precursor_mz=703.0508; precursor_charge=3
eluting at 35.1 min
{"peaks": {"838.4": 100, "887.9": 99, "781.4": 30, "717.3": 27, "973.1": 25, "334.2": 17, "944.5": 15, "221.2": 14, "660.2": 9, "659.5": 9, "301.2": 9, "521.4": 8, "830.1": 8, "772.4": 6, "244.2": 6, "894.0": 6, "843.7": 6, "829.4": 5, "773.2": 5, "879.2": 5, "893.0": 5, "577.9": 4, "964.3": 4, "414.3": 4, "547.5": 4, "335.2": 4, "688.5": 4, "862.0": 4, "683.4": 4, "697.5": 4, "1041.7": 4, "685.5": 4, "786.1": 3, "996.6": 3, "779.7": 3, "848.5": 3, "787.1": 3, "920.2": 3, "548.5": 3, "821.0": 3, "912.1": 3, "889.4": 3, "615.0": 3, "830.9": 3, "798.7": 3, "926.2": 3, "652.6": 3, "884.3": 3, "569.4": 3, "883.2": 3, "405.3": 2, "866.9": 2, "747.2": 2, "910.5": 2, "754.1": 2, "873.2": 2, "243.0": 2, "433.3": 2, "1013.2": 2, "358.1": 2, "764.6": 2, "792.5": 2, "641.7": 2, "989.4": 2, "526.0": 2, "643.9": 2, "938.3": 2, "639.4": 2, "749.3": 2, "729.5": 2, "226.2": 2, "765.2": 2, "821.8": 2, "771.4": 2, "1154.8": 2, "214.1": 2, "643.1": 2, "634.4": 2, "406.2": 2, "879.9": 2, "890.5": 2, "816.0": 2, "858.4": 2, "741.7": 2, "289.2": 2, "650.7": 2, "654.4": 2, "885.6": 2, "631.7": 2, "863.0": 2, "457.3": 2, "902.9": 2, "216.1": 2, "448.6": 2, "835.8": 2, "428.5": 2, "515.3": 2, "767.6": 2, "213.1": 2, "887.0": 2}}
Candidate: YGIVNQDYIMLRGAVLGPK
Reliability: near certain, 99%
Also possible: -
Modified residues: none; Elemental formula: C96H155N25O26S; Intensity explained: 58%; Bonds covered: 11 of 18; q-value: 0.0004; Protein match: Large ribosomal subunit protein uL3 (rpl-3, P50880); Protein's organism: Caenorhabditis elegans; Neutral mass: 2106.131 Da
Ion assignments: 838.4 (y15 2+ or b15-H2O 2+); 887.9 (y16 2+); 781.4 (y14 2+); 717.3 (y13 2+); 334.2 (b3); 944.5 (y17 2+); 221.2 (b2); 659.5 (y12 2+); 301.2 (y3); 521.4 (y10 2+); 244.2 (y2); 577.9 (y11 2+); 414.3 (y4); 1041.7 (y10); 433.3 (b4); 226.2 (y2-H2O); 1154.8 (y11)

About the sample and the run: Species of origin: Caenorhabditis elegans. Digestion: trypsin. MS2 spectra: HCD, acquired on Orbitrap Fusion Lumos. Fragment m/z values are accurate only to about 0.5.